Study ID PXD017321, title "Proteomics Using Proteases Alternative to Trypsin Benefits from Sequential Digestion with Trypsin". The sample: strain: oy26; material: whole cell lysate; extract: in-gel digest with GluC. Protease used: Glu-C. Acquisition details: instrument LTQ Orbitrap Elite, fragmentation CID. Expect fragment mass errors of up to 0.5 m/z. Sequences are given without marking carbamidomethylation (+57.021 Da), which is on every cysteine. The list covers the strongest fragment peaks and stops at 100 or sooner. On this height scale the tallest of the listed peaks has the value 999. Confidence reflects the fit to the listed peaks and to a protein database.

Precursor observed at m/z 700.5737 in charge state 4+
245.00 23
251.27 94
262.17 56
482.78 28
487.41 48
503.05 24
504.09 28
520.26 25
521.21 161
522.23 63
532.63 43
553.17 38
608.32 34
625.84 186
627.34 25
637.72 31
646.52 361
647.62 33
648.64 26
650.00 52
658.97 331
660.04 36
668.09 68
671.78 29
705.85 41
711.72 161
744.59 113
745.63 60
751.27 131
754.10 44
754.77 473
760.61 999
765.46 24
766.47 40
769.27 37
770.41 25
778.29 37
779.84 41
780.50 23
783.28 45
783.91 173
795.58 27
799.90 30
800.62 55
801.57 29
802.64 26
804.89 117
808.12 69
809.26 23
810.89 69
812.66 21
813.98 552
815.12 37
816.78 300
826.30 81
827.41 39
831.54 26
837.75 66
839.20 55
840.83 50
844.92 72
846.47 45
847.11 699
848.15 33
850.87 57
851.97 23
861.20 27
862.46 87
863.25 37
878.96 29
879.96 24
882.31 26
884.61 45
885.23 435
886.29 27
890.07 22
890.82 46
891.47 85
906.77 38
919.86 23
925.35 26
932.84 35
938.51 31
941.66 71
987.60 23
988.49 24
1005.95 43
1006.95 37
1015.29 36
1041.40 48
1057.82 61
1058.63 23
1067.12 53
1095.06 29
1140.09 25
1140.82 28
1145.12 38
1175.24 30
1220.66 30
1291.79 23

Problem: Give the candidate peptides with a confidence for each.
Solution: IHPGEHGSTFGGNPVACRVGTFCVNE
P(correct): 99%
Other possibilities: none

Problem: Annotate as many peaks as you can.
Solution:
| m/z | ion |
|---|---|
| 251.27 | b2 |
| 262.17 | y2 |
| 521.21 | y4 |
| 522.23 | y4 M+1 |
| 625.84 | b18³⁺ |
| 646.52 | b13²⁺ |
| 658.97 | b19³⁺ |
| 711.72 | b21³⁺ |
| 744.59 | b15²⁺ |
| 751.27 | y6-H2O |
| 754.77 | y13²⁺ |
| 760.61 | b22³⁺ |
| 769.27 | y6 |
| 813.98 | b23³⁺ |
| 826.30 | y7 |
| 827.41 | y7 M+1 |
| 847.11 | b24³⁺ |
| 885.23 | b25³⁺ |
| 925.35 | y8 |

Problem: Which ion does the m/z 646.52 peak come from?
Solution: Peak at m/z 646.52, assigned b13²⁺: the first 13 residues (IHPGEHGSTFGGN), charge 2+.

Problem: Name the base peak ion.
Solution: The signal at m/z 760.61 corresponds to b22³⁺, namely the first 22 residues (IHPGEHGSTFGGNPVACRVGTF), charge 3+.

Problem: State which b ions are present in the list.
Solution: b2, b13, b15, b18, b19, b21, b22, b23, b24 and b25.